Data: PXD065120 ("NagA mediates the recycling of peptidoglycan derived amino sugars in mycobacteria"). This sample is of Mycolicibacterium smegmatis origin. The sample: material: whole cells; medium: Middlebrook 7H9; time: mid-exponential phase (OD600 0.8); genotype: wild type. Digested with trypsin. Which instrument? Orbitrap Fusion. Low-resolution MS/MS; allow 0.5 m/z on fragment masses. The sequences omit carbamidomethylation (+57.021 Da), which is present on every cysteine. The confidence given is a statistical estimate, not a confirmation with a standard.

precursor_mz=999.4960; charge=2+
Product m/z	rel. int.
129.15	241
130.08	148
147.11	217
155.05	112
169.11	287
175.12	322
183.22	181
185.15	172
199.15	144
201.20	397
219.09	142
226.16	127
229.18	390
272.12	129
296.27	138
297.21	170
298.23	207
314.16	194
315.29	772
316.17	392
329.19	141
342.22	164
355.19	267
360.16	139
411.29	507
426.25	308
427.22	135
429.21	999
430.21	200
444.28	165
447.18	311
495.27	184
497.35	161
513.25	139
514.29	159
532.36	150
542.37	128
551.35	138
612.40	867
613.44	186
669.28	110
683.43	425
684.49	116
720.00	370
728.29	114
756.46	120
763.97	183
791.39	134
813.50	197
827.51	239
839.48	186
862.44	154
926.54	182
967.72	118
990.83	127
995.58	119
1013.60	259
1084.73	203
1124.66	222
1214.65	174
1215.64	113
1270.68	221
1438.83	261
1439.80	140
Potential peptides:
1) LDMSIPAGEASSGVAPAEPAK: very strong, 99%
Mods: none
Precursor mass error: -0.1 ppm
Matched intensity: 60%
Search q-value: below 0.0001
Protein: DNA polymerase III subunit gamma/tau (dnaX, I7GFL4)
Position in protein: 387-407
Protein's organism: Mycolicibacterium smegmatis
Order not fixed by the main ion series: L1-D2, P6-A7, G8-E9, G13-V14, P16-A17, P19-A20
Fragment matches: 429.21 b4-H2O; 612.40 y6; 315.29 y3; 683.43 y7; 201.20 a2; 229.18 b2; 720.00 y16 2+; 447.18 b4; 426.25 y4-H2O; 1438.83 y16; 1013.60 y11; 129.15 y1-H2O; 1270.68 y14; 147.11 y1; 298.23 y3-NH3; 1084.73 y12; 430.21 b4-H2O M+1; 839.48 y9; 613.44 y6 M+1; 926.54 y10; 297.21 y3-H2O; 444.28 y4; 342.22 b3-H2O; 497.35 y5-H2O; 532.36 a5; 1439.80 y16 M+1; 360.16 b3; 542.37 b5-H2O; 990.83 prec-H2O 2+; 995.58 y11-H2O; 684.49 y7 M+1; 728.29 b7